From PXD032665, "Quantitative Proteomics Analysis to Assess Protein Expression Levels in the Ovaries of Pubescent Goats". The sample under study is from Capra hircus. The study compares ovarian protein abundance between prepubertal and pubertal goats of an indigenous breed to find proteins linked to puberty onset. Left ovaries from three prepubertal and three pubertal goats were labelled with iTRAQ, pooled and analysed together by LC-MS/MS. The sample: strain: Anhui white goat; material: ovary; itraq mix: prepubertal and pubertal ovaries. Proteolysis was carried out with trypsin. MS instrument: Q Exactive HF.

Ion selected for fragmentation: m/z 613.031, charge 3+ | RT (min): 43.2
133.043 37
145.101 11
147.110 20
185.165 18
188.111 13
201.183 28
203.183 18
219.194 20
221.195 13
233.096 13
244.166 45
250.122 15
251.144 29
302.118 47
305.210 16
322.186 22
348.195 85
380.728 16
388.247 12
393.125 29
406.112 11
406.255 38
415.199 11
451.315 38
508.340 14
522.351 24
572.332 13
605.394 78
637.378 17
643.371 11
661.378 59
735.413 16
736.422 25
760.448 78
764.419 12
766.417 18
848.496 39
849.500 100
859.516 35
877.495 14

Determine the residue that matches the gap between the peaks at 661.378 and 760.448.
Measured gap 99.070 versus residue mass 99.068: a match to valine (V).

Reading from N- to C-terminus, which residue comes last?
K, lysine.

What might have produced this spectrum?
[iTRAQ8plex]-TPSAVVIVEDAK[iTRAQ8plex]
Estimated confidence: 0.99

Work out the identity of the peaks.
| m/z | ion |
|---|---|
| 305.210 | cleaved tag |
| 406.255 | b1 |
| 451.315 | y1 |
| 522.351 | y2 |
| 572.332 | b3-H2O |
| 637.378 | y3 |
| 643.371 | b4-H2O |
| 661.378 | b4 |
| 760.448 | b5 |
| 766.417 | y4 |
| 859.516 | b6 |

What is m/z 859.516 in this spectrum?
The peak at m/z 859.516 belongs to b6, i.e. the first 6 residues (TPSAVV), charge 1+.

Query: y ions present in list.
y1, y2, y3 and y4.

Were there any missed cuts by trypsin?
Missed sites: 0.